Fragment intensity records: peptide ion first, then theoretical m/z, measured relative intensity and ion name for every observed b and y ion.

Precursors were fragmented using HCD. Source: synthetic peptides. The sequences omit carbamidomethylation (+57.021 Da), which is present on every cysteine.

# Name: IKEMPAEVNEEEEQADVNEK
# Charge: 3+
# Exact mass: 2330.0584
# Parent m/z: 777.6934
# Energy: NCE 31
idx,mass,Relative intensity,ion
1,147.11,13,y1
2,242.19,16,b2
3,276.16,12,y2
4,371.23,18,b3
5,390.20,68,y3
6,400.20,4,b7(2+)
7,402.20,7,y7(2+)
8,489.27,46,y4
9,502.27,36,b4
10,506.76,4,b9(2+)
11,571.28,8,b10(2+)
12,599.32,3,b5
13,604.29,64,y5
14,635.80,3,b11(2+)
15,670.36,13,b6
16,675.33,100,y6
17,700.32,4,b12(2+)
18,717.30,3,y12(2+)
19,764.85,7,b13(2+)
20,799.40,43,b7
21,803.39,51,y7
22,898.47,29,b8
23,915.41,19,y16(2+)
24,932.43,52,y8
25,1012.51,16,b9
26,1045.45,3,y18(2+)
27,1061.47,45,y9
28,1141.56,12,b10
29,1190.52,25,y10
30,1270.60,9,b11
31,1319.56,7,y11
32,1399.64,3,b12
33,1433.60,10,y12

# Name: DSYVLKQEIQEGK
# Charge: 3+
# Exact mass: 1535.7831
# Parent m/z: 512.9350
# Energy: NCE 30
idx,mass,Relative intensity,ion
1,147.11,75,y1
2,203.07,25,b2
3,204.13,25,y2
4,461.24,25,y4
5,480.26,50,y8(2+)
6,536.80,88,y9(2+)
7,574.32,25,y5
8,586.34,100,y10(2+)
9,667.87,88,y11(2+)
10,703.36,25,y6
11,831.42,38,y7

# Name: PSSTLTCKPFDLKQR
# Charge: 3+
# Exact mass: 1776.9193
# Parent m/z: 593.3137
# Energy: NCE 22
idx,mass,Relative intensity,ion
1,175.12,3,y1
2,185.09,25,b2
3,272.12,6,b3
4,272.68,13,y4(2+)
5,303.18,2,y2
6,373.17,6,b4
7,431.27,3,y3
8,438.22,1,b8(2+)
9,452.26,22,y7(2+)
10,486.26,10,b5
11,516.30,4,y8(2+)
12,544.36,10,y4
13,587.30,100,b6
14,596.32,10,y9(2+)
15,617.79,15,b11(2+)
16,646.84,43,y10(2+)
17,659.38,3,y5
18,674.33,2,b12(2+)
19,703.38,20,y11(2+)
20,747.33,4,b7
21,753.91,20,y12(2+)
22,797.42,73,y13(2+)
23,802.41,2,b14(2+)
24,806.45,1,y6
25,840.94,66,y14(2+)
26,875.43,5,b8
27,903.50,21,y7
28,1234.58,3,b11

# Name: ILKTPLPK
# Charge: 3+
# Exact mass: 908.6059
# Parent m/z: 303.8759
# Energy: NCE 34
idx,mass,Relative intensity,ion
1,147.11,24,y1
2,227.18,1,b2
3,227.65,2,y4(2+)
4,244.17,100,y2
5,342.23,1,y6(2+)
6,355.27,2,b3
7,357.25,7,y3
8,454.30,12,y4
9,456.32,9,b4
10,553.37,2,b5
11,555.35,13,y5
12,683.45,3,y6

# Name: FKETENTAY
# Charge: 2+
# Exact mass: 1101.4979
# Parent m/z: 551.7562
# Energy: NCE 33
idx,mass,Relative intensity,ion
1,182.08,100,y1
2,253.12,20,y2
3,276.17,11,b2
4,354.17,1,y3
5,375.18,3,b6(2+)
6,405.21,7,b3
7,425.70,10,b7(2+)
8,506.26,5,b4
9,635.30,9,b5
10,749.35,15,b6
11,850.39,19,b7
12,921.43,14,b8
13,955.44,2,y8

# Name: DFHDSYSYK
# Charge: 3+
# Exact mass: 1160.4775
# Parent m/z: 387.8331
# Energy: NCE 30
idx,mass,Relative intensity,ion
1,147.11,93,y1
2,199.11,3,y3(2+)
3,310.18,44,y2
4,397.21,100,y3
5,400.16,23,b3
6,450.20,19,y7(2+)
7,515.19,29,b4
8,523.73,3,y8(2+)
9,560.27,8,y4
10,602.22,27,b5
11,647.30,3,y5
12,762.33,8,y6

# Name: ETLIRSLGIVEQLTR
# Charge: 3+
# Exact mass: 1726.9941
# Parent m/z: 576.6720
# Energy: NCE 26
idx,mass,Relative intensity,ion
1,175.12,6,y1
2,231.10,6,b2
3,259.16,2,y4(2+)
4,276.17,18,y2
5,323.68,6,y5(2+)
6,344.18,2,b3
7,373.21,25,y6(2+)
8,389.25,24,y3
9,429.76,2,y7(2+)
10,435.76,4,b8(2+)
11,458.27,2,y8(2+)
12,492.30,5,b9(2+)
13,517.31,51,y4
14,541.83,2,b10(2+)
15,606.35,2,b11(2+)
16,636.38,15,y11(2+)
17,646.35,100,y5
18,670.38,2,b12(2+)
19,692.92,17,y12(2+)
20,700.40,1,b6
21,745.42,65,y6
22,749.46,43,y13(2+)
23,799.98,7,y14(2+)
24,813.48,4,b7
25,858.50,5,y7
26,870.50,20,b8
27,915.53,17,y8
28,983.59,28,b9
29,1082.66,6,b10
30,1211.70,1,b11

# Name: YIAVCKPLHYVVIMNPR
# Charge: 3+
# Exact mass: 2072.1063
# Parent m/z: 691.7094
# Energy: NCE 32
idx,mass,Relative intensity,ion
1,175.12,40,y1
2,272.17,43,y2
3,277.15,77,b2
4,348.19,66,b3
5,368.20,4,b6(2+)
6,386.21,9,y3
7,447.26,4,b4
8,517.26,17,y4
9,541.79,6,b9(2+)
10,564.80,21,y9(2+)
11,623.33,9,b10(2+)
12,630.34,43,y5
13,669.87,30,y11(2+)
14,729.41,66,y6
15,733.92,36,y12(2+)
16,735.39,9,b6
17,813.93,57,y13(2+)
18,828.48,64,y7
19,863.47,28,y14(2+)
20,898.99,100,y15(2+)
21,991.54,60,y8
22,1128.60,23,y9
23,1241.68,6,y10
24,1338.74,85,y11

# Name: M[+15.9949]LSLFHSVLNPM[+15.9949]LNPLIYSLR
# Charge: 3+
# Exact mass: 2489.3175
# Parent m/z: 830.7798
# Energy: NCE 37
idx,mass,Relative intensity,ion
1,175.12,16,y1
2,261.13,17,b2
3,288.20,4,y2
4,348.16,5,b3
5,373.19,1,b6(2+)
6,375.24,8,y3
7,416.70,3,b7(2+)
8,431.26,3,y7(2+)
9,461.24,2,b4
10,466.24,4,b8(2+)
11,522.78,2,b9(2+)
12,538.30,26,y4
13,579.80,7,b10(2+)
14,608.31,3,b5
15,628.33,3,b11(2+)
16,651.38,23,y5
17,666.87,4,y11(2+)
18,745.37,9,b6
19,764.47,11,y6
20,832.40,10,b7
21,861.52,100,y7
22,931.47,10,b8
23,975.56,36,y8
24,1044.55,10,b9
25,1088.65,27,y9
26,1158.60,23,b10
27,1235.68,1,y10
28,1332.73,2,y11